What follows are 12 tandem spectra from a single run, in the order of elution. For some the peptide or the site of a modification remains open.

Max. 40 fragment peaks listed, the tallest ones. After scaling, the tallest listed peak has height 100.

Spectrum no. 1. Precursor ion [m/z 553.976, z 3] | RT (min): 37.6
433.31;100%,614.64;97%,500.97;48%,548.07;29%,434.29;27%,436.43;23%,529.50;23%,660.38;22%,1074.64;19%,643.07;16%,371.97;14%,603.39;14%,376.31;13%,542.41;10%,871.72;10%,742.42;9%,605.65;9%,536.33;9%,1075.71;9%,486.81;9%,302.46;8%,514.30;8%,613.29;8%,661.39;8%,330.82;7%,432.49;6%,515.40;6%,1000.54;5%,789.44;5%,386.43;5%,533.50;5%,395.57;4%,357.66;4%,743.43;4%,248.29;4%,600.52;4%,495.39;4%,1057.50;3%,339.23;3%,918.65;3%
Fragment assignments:
  376.31 y1
  433.31 y2
  603.39 y3
  302.46 y3^2
  660.38 y4
  330.82 y4^2
  789.44 y5
  918.65 y6
  514.30 b2
  613.29 b3
  742.42 b4
  371.97 b4^2
  436.43 b5^2
  1000.54 b6
  500.97 b6^2
  1057.50 b7
  529.50 b7^2
  614.64 b8^2
  643.07 b9^2
  386.43 y5-H2O^2
  548.07 prec-H2O^3
  434.29 y2 isotope
  661.39 y4 isotope
  743.43 b4 isotope
Call: (tmt)-FHVEEEGK(ac)GK(tmt)
How sure: 0.99
Calculated mass: 1658.9034 Da
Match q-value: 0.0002
Observed mass: 1658.906 Da
Stretches of unproven order: F1-H2

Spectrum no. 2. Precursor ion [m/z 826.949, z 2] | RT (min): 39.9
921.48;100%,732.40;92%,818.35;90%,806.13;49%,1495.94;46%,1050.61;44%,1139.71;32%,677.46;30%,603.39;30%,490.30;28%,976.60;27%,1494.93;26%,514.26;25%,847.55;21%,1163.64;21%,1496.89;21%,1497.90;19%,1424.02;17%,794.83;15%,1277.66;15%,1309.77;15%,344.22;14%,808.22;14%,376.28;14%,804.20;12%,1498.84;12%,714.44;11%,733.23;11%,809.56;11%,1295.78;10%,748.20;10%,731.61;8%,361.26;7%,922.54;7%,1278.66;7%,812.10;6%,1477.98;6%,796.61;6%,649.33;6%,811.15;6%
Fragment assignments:
  376.28 y1
  490.30 y2
  603.39 y3
  732.40 y4
  847.55 y5
  976.60 y6
  1139.71 y7
  1309.77 y8
  344.22 b1
  514.26 b2
  677.46 b3
  921.48 b5
  1050.61 b6
  1163.64 b7
  1277.66 b8
  714.44 y4-H2O
  649.33 a3
  818.35 prec-H2O^2
  733.23 y4 isotope
  922.54 b5 isotope
  1278.66 b8 isotope
Call: (tmt)-NK(ac)YEDEINK(tmt)
How sure: 0.99
Calculated mass: 1651.8823 Da
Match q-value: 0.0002
Observed mass: 1651.883 Da
Stretches of unproven order: none

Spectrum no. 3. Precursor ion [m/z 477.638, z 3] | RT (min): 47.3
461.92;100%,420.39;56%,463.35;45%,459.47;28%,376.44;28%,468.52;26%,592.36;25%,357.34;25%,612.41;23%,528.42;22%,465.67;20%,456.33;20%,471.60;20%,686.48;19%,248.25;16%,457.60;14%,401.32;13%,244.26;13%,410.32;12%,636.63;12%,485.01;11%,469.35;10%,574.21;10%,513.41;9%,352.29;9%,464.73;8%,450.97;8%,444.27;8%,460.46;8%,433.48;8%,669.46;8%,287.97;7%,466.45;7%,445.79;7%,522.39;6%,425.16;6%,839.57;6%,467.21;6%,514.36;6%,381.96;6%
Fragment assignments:
  376.44 y1
  463.35 y2
  592.36 y3
  381.96 y4^2
  410.32 y5^2
  513.41 b3
  612.41 b4
  669.46 b5
  839.57 b6
  420.39 b6^2
  485.01 b7^2
  528.42 b8^2
  401.32 y5-H2O^2
  450.97 y6-H2O^2
Call: (tmt)-AVIVGK(ac)ESK(tmt)
How sure: 0.99
Calculated mass: 1429.8910 Da
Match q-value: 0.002
Observed mass: 1429.892 Da
Stretches of unproven order: A1-I3

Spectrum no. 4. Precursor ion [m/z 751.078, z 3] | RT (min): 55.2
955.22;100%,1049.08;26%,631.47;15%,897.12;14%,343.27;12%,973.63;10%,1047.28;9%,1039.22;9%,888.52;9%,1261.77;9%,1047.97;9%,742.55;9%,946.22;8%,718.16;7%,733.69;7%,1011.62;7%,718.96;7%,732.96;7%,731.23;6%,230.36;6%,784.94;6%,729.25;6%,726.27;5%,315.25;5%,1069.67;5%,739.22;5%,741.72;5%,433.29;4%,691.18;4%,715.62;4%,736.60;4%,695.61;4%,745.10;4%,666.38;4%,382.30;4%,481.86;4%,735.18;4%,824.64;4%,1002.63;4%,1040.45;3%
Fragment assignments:
  691.18 y6
  1261.77 y13
  631.47 y13^2
  736.60 y15^2
  784.94 y16^2
  955.22 y19^2
  343.27 b1
  824.64 b15^2
  1039.22 b19^2
  946.22 y19-H2O^2
  666.38 b4-NH3
  1069.67 b8-H2O
  315.25 a1
  888.52 b17^2 or y8-H2O
  973.63 b18^2 or b7-NH3
Call: (tmt)-LPSRPPLPGSGGSQSGAK(ac)MR
How sure: 0.99
Calculated mass: 2250.2106 Da
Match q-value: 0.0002
Observed mass: 2250.212 Da
Stretches of unproven order: P2-R4, P6-L7, P8-Q14, G16-M19

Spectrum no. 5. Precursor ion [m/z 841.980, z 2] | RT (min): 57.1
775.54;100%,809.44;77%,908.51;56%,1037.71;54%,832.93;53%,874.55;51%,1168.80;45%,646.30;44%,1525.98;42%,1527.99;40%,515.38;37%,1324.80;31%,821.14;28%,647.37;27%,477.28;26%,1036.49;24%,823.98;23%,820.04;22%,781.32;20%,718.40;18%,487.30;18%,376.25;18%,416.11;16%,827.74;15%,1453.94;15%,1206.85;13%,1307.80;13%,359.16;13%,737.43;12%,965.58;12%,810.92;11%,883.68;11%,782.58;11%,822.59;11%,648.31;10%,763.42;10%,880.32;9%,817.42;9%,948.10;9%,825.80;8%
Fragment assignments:
  376.25 y1
  477.28 y2
  718.40 y4
  775.54 y5
  874.55 y6
  1037.71 y7
  1168.80 y8
  1324.80 y10
  359.16 b1
  416.11 b2
  515.38 b3
  646.30 b4
  809.44 b5
  908.51 b6
  965.58 b7
  1036.49 b8
  1206.85 b9
  487.30 a3
  781.32 a5
  1307.80 b10 or y10-NH3
  832.93 prec-H2O^2
Call: (tmt)-EGVMYVGAK(ac)TK(tmt)
How sure: 0.99
Calculated mass: 1681.9479 Da
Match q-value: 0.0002
Observed mass: 1681.945 Da
Stretches of unproven order: none

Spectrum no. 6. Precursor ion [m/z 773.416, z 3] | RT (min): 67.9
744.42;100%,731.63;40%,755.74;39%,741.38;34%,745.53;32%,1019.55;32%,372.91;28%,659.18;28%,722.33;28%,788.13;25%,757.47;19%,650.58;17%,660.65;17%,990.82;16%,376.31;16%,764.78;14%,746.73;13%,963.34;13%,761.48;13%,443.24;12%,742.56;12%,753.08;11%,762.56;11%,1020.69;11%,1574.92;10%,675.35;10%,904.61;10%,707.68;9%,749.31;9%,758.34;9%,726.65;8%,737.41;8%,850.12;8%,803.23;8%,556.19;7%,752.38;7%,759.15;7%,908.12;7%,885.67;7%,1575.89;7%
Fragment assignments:
  376.31 y1
  744.42 y4
  372.91 y4^2
  650.58 y9^2
  707.68 y10^2
  675.35 b4
  803.23 b5
  904.61 b6
  1019.55 b7
  731.63 b11^2
  1574.92 b12
  788.13 b12^2
  726.65 y4-H2O
  722.33 b11-H2O^2
  745.53 y4 isotope
  1020.69 b7 isotope
  1575.89 b12 isotope
Call: (tmt)-C(cam)VSVQTDPTDEIPTK(ac)K(tmt)
How sure: 0.90
Calculated mass: 2317.2241 Da
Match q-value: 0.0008
Observed mass: 2317.226 Da
Stretches of unproven order: C1-V4, P8-E11, P13-K15

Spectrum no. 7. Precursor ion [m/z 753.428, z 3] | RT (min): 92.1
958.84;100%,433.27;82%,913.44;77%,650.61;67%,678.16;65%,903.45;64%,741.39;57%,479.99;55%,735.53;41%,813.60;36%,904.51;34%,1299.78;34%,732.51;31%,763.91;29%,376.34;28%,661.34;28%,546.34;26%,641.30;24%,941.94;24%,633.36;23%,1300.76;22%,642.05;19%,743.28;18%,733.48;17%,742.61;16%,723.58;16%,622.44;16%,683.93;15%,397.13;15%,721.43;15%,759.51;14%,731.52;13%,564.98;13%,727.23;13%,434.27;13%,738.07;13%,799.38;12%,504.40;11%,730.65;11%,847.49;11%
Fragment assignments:
  376.34 y1
  504.40 y2
  633.36 y3
  732.51 y4
  564.98 y7^2
  958.84 y14^2
  622.44 b9^2
  813.60 b12^2
  941.94 b14^2
  763.91 b11^2 or y11-H2O^2
  733.48 y4 isotope
Call: (tmt)-LNEQASEEILK(ac)VEQK(tmt)
How sure: 0.90
Calculated mass: 2257.2571 Da
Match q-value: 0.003
Observed mass: 2257.262 Da
Stretches of unproven order: N2-E8, L10-K11

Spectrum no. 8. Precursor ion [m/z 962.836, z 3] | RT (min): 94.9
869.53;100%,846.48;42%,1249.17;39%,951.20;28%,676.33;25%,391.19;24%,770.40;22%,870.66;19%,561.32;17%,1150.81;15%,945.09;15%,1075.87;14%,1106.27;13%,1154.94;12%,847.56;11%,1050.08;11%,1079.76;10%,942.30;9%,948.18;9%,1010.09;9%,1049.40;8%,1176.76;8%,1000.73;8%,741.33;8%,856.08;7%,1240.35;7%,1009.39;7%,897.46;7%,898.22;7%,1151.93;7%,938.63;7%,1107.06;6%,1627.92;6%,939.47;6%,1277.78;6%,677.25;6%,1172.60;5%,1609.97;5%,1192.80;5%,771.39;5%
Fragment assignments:
  391.19 y3
  561.32 y5
  676.33 y6
  846.48 y8
  1176.76 y11
  1277.78 y12
  1009.39 y20^2
  770.40 b5
  869.53 b6
  1079.76 b8
  1150.81 b9
  741.33 b13^2
  1609.97 b14
  856.08 b15^2
  1049.40 b19^2
  1106.27 b20^2
  1000.73 y20-H2O^2
  897.46 b16-H2O^2
  948.18 b17-H2O^2
  938.63 a7
  677.25 y6 isotope
  847.56 y8 isotope
  870.66 b6 isotope
  1151.93 b9 isotope
Call: (tmt)-VDK(ac)GVVPLAGTDGETTTQGLDGLSER
How sure: 0.99
Calculated mass: 2885.4821 Da
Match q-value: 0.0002
Observed mass: 2885.486 Da
Stretches of unproven order: V1-V5, P7-L8, G10-G13, T16-Q18, G22-L23, S24-R26

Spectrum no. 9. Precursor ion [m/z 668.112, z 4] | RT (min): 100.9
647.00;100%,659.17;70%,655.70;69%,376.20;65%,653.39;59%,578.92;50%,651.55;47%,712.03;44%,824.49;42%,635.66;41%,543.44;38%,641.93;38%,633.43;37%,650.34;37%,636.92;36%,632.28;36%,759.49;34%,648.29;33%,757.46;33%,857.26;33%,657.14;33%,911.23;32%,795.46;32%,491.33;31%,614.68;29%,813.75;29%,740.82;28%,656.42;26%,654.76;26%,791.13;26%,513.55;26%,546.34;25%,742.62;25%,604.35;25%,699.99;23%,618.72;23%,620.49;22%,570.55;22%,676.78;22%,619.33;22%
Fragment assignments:
  376.20 y1
  546.34 y2
  633.43 y3
  757.46 y10^2
  857.26 y12^2
  742.62 b5
  578.92 b9^2
  824.49 b13^2
  614.68 y13^3 or b4
Call: (tmt)-GIVDQSQQAYQEAFEISK(ac)K(tmt)
How sure: 0.90
Calculated mass: 2668.4114 Da
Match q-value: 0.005
Observed mass: 2668.419 Da
Stretches of unproven order: G1-Q5, S6-Q7, Q8-A9, Y10-A13, F14-I16

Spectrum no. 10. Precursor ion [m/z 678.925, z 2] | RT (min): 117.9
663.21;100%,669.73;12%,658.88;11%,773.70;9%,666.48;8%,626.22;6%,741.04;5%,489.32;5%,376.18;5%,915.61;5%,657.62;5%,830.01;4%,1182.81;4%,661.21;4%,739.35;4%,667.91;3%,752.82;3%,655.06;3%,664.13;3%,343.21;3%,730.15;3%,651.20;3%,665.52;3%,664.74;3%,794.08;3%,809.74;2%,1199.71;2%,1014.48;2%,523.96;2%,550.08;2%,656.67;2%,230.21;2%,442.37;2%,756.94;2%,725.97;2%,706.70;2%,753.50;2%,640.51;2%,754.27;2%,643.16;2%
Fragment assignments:
  915.61 y8
  1014.48 y9
  343.21 b1
  442.37 b2
  626.22 b4
  739.35 b5
  1182.81 b9
  669.73 prec-H2O^2
Call: (tmt)-LVALLNTLDR
How sure: 0.70
Observed mass: 1355.835 Da

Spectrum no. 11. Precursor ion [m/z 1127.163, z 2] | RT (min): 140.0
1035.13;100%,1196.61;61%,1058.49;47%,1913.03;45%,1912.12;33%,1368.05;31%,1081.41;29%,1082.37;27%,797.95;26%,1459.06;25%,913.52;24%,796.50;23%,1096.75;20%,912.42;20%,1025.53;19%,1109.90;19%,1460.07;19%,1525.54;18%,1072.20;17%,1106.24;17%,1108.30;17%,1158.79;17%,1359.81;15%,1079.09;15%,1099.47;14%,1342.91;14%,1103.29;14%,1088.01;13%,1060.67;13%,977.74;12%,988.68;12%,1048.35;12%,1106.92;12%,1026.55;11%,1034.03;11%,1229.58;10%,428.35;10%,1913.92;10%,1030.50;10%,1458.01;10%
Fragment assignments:
  912.42 y10
  1025.53 y11
  1458.01 y14
  796.50 b5
  1058.49 b7
  913.52 b15^2
  1030.50 a7
  428.35 y4 or y9^2
  1026.55 y11 isotope
Call: (tmt)-LPLQDVYK(ac)IGGIGTVPVGR
How sure: 0.90
Calculated mass: 2252.3095 Da
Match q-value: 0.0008
Observed mass: 2252.311 Da
Stretches of unproven order: L1-D5, V6-Y7, G10-V15, P16-R19

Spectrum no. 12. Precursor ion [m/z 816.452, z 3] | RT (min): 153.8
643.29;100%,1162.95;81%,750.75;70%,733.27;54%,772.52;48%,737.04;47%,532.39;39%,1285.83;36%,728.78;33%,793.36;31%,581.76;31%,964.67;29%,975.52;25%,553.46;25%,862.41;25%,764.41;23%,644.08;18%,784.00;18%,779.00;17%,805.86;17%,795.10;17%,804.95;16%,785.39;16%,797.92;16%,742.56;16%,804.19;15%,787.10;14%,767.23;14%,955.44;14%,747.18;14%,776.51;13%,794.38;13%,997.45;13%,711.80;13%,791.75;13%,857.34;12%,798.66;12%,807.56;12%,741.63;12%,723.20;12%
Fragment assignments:
  733.27 y7
  862.41 y8
  975.52 y9
  1285.83 y12
  643.29 y12^2
  742.56 y14^2
  964.67 b6
  1162.95 b8
  737.04 b11^2
  793.36 b12^2
  532.39 b7^2 or y5-NH3
Call: (tmt)-TLYVEEVVPNVIEPSFGLGR
How sure: 0.90
Calculated mass: 2446.3311 Da
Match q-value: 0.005
Observed mass: 2446.334 Da
Stretches of unproven order: T1-E6, P9-V11, P14-R20

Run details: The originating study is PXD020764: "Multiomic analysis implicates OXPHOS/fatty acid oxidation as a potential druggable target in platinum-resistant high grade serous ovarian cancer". The sample was obtained from Homo sapiens. Recorded for this sample: material: cells; health: high grade serous ovarian cancer; extract: acetyl-lysine peptide enrichment (acetylome); multiplexed conditions: cell line pairs (platinum-sensitive and resistant), carboplatin 8 h, 24 h or vehicle, plus bridge channel. enzyme=trypsin. MS2 spectra: CID, acquired on Orbitrap Fusion. Fragment m/z values are accurate only to about 0.5.